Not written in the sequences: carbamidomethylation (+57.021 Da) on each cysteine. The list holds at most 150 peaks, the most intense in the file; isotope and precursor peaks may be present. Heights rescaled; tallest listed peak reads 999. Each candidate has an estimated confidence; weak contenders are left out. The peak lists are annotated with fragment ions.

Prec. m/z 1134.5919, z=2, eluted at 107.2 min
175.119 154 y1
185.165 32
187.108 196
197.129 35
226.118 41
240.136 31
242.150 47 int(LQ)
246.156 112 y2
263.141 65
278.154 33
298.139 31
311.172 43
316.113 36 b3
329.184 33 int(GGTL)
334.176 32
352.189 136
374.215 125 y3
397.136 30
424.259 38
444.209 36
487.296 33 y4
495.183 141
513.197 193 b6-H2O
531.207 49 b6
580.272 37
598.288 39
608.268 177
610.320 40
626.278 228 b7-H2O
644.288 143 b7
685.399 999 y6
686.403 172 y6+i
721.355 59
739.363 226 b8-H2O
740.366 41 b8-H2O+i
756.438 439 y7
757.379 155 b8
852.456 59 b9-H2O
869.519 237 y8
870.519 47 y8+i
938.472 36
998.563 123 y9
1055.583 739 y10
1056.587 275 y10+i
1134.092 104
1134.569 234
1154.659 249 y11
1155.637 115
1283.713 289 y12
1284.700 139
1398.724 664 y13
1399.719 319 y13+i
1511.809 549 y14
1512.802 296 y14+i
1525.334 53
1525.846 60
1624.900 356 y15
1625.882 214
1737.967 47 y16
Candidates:
1. EADGGTLLLDEVGELAPTLQAR, 99%
Mods: none
Precursor mass error: +2.1 ppm
Cleavages seen: 16 of 21
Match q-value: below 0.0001
Protein match: Sigma-54 dependent DNA-binding reponse regulator (MXAN_3811, Q1D5T0)
Taxon: Myxococcus xanthus
Measured neutral mass: 2267.169 Da
Order not shown by the fragments: E1-D3, G4-T6, P17-T18

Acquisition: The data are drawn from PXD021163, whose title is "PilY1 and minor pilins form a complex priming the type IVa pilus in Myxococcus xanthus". The sample is from Myxococcus xanthus DK 1622. Recorded for this sample: strain: DK1622 derivative. Proteins were digested with trypsin. Instrument of acquisition: Q Exactive.